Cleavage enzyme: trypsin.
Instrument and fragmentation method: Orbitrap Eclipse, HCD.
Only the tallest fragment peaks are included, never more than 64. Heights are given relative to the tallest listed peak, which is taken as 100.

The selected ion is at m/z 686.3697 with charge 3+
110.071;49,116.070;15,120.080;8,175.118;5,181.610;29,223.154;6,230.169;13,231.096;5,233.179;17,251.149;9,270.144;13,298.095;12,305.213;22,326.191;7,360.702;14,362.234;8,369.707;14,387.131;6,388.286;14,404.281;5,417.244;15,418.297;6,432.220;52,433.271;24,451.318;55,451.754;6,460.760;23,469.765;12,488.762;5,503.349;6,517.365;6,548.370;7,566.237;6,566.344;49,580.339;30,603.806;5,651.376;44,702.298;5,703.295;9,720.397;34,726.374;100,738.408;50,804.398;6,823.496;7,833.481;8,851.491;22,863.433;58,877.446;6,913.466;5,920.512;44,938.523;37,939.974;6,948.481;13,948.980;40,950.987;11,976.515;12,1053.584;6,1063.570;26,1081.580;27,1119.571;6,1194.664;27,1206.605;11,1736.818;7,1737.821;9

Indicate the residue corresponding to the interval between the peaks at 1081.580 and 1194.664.
Delta = 113.084; match: leucine or isoleucine (L/I) (residue mass 113.084).

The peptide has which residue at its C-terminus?
K, that is, lysine.

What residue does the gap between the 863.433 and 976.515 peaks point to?
Gap: 113.082 | Match: leucine or isoleucine (L/I) | Residue mass: 113.084

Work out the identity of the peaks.
451.318 y1 +K[TMTpro]
566.344 y2 +D
726.374 y3 +C[Carbamidomethyl]
863.433 y4 +H
432.220 y4++
976.515 y5 +L
488.762 y5++
362.234 b1 +[TMTpro]-G
1081.580 b8
1194.664 b9 +L
1063.570 b8-H2O
1053.584 a8
110.071 imm(H)
120.080 imm(F)
305.213 intact tag

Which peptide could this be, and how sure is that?
[TMTpro]-GTFAALSELHC[Carbamidomethyl]DK[TMTpro]
Match confidence: near certain

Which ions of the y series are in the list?
y1, y2, y3, y4 and y5.